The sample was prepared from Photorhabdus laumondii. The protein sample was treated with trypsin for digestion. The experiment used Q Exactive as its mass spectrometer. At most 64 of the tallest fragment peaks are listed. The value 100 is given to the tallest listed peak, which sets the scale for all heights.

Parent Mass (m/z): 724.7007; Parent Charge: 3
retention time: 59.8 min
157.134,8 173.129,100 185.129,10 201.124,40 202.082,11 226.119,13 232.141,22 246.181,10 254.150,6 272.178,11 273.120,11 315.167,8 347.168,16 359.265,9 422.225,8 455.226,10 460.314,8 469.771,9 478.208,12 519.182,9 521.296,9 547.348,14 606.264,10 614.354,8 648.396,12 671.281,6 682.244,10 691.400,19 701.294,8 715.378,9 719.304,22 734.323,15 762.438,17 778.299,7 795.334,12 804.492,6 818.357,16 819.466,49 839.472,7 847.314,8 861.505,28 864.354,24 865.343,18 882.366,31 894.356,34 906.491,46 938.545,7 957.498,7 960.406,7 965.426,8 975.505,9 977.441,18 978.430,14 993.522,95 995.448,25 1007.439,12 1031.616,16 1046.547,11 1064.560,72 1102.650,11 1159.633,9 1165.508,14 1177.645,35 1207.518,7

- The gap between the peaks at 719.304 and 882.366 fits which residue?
  The step is 163.062; tyrosine (Y) has residue mass 163.063 and matches it.

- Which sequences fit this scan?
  {"TVNSAMDYILASSGNTSTLVK": "almost certain"}

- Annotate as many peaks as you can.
  173.129 is a2, 993.522 is y10, 1064.560 is y11, 819.466 is y8, 906.491 is y9, 201.124 is b2, 1177.645 is y12, 882.366 is b8, 995.448 is b9, 864.354 is b8-H2O, 719.304 is b7, 977.441 is b9-H2O, 865.343 is b8-NH3, 762.438 is y7, 978.430 is b9-NH3, 547.348 is y5, 648.396 is y6, 273.120 is int NSA, 1046.547 is y11-H2O, 202.082 is int NS, 246.181 is y2, 185.129 is int LA, 455.226 is b5-H2O, 975.505 is y10-H2O, 1159.633 is y12-H2O, 359.265 is y3, 315.167 is b3, 460.314 is y4, 701.294 is b7-H2O, 157.134 is int LA-CO

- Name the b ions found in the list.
  b2, b3, b7, b8 and b9.

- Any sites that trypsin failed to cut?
  There are none.

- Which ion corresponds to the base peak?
  The peak at m/z 173.129 is the ion a2, which here means the first 2 residues (TV), charge 1+, minus CO.